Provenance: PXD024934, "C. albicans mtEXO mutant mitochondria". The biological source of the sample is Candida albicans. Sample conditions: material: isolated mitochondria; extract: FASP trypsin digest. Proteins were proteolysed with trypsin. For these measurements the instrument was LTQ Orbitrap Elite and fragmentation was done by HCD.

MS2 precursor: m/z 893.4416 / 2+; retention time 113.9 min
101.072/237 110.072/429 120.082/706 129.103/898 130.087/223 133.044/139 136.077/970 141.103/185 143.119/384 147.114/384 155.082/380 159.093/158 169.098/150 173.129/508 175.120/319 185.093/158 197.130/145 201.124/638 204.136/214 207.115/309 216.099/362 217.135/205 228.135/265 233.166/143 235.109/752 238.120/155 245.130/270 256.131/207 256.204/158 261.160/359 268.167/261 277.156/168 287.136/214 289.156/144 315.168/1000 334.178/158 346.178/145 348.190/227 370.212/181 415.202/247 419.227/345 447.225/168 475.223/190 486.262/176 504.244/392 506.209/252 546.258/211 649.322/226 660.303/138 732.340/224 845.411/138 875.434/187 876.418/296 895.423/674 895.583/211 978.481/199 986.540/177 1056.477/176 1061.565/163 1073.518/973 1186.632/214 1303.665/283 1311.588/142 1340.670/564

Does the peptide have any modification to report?
No, there is none to report.

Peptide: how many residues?
A total of 16 residues.

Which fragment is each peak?
101.072 = imm(Q); 129.103 = y1-H2O; 130.087 = y1-NH3; 147.114 = y1; 173.129 = a2; 201.124 = b2; 261.160 = y2; 268.167 = internal PGL; 315.168 = b3; 504.244 = y4; 732.340 = y6; 845.411 = y7; 1056.477 = y9-NH3; 1073.518 = y9; 1340.670 = y12

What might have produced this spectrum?
1. SLNMPGLPMLNNQDNK - 99%

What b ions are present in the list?
b2 and b3.

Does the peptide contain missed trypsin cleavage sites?
There are none.

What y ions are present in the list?
y1, y2, y4, y6, y7, y9 and y12.